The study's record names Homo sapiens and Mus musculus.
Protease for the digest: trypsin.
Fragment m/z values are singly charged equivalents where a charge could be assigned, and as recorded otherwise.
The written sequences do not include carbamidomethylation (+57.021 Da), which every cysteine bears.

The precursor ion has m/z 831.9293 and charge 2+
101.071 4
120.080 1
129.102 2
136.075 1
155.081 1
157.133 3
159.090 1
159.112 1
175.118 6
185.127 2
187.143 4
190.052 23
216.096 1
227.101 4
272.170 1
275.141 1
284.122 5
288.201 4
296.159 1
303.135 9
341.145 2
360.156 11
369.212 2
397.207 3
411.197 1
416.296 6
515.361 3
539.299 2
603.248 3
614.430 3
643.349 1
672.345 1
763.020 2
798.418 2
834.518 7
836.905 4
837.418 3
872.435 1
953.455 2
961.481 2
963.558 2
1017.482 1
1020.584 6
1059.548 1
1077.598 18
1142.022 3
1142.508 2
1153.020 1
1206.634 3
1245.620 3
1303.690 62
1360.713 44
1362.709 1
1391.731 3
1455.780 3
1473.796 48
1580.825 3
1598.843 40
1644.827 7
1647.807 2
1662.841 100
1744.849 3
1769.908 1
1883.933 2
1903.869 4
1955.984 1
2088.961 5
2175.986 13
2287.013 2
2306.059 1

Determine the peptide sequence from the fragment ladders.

Neutral mass 1661.844 Da (precursor m/z 831.9293, 2+).

y ladder as read from the C-terminus, with water plus a proton (19.018) as the base:
y1 175.118: +156.100 = R
y2 288.201: +113.083 = L/I
y3 416.296: +128.095 = K
y4 515.361: +99.065 = V
y5 614.430: +99.069 = V
y7 834.518: +220.088 = a gap that could be G + Y
y8 963.558: +129.040 = E
y9 1020.584: +57.026 = G
y10 1077.598: +57.014 = G
y11 1206.634: +129.036 = E
y12 1303.690: +97.056 = P
y13 1360.713: +57.023 = G
y14 1473.796: +113.083 = L/I
Difference between MH+ and the last y ion: 189.06 = M(+15.99) with the terminal +42.01

b ladder, starting at 1.007 for a proton, read from the N-terminus:
b1 190.052: +189.045 = M(+15.99) with the terminal +42.01
b2 303.135: +113.083 = L/I
b3 360.156: +57.021 = G

The steps fix [Acetyl]-M[Oxidation]LGPEGGE<220.088>VVKLR, where a mass stands for residues that they leave open. I and L are not distinguished.

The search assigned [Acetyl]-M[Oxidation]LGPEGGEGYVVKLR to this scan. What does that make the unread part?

The gap of 220.088 is GY, calculated 220.085.
The peptide's calculated mass is 1661.845 Da.

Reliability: firm
Fragment matches:
y1 175.118
y2 288.201
y3 416.296
y4 515.361
y5 614.430
y7 834.518
y8 963.558
y9 1020.584
y10 1077.598
y10^2+ 539.299
y11 1206.634
y12 1303.690
y13 1360.713
y14 1473.796
b1 190.052
b2 303.135
b3 360.156
y12-H2O^2+ 643.349
y13-NH3^2+ 672.345
y14-H2O 1455.780
b3-CH4SO 296.159
a2 275.141
precursor 1662.841
internal-GP 155.081
internal-PE 227.101
internal-GPE 284.122
internal-GPEG 341.145
internal-LGPE 397.207
imm(Y) 136.075